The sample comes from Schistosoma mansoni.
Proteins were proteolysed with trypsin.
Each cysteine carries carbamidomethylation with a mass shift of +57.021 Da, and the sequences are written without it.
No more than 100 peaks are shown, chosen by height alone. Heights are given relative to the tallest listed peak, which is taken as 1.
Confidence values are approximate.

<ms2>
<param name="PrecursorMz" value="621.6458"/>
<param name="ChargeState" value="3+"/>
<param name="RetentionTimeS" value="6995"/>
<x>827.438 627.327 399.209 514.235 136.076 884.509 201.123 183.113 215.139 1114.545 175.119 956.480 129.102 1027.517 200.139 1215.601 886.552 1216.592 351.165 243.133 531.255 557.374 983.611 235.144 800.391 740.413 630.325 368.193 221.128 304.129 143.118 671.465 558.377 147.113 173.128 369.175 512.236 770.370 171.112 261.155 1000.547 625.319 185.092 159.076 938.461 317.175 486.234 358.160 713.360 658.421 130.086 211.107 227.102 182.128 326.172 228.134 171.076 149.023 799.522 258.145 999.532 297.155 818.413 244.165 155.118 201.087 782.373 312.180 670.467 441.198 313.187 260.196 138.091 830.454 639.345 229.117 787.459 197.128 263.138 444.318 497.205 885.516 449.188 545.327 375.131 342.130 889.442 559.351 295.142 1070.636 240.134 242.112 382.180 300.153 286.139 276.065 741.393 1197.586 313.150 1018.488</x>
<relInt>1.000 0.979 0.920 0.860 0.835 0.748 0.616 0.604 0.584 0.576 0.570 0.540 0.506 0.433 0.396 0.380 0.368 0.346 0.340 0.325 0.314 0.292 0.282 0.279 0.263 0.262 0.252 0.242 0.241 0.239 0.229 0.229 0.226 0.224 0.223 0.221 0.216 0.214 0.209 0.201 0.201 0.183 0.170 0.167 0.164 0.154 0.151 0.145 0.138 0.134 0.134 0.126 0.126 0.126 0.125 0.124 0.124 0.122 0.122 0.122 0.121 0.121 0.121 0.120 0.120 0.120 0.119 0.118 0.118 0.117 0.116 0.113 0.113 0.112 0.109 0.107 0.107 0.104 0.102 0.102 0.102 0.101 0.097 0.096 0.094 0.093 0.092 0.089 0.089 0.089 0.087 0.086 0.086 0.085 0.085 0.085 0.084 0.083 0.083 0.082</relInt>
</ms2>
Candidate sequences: {"QVGTYVTSAESLLDSHR": "almost certain, 99%"}
Mass error: -0.8 ppm
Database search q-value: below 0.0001
Organism: Schistosoma mansoni
Peaks accounted for: 827.438 (y7), 627.327 (y5), 399.209 (y3), 514.235 (y4), 136.076 (immonium Y), 201.123 (internal VT), 183.113 (internal VT-18), 1114.545 (y10), 175.119 (y1), 956.480 (y8), 1027.517 (y9), 200.139 (a2), 1215.601 (y11), 531.255 (b5-18), 235.144 (internal YV-28), 740.413 (y6), 630.325 (b6-18), 368.193 (b4-18), 173.128 (internal VT-28), 369.175 (b4-17), 159.076 (internal GT), 938.461 (y8-18), 211.107 (b2-17), 228.134 (b2), 258.145 (internal VGT), 818.413 (y15^2), 201.087 (internal AE), 312.180 (y2), 229.117 (internal LD), 263.138 (internal YV), 497.205 (y4-17), 889.442 (b9-18), 240.134 (internal VGT-18), 382.180 (y3-17), 1197.586 (y11-18), 1018.488 (b10-18)
Probably mixed in: LEDPEVDAILK (2+, m/z 621.33): 147.113 (y1), 243.133 (b2), 260.196 (y2), 358.160 (b3), 444.318 (y4), 787.459 (y7), 884.509 (y8), 999.532 (y9)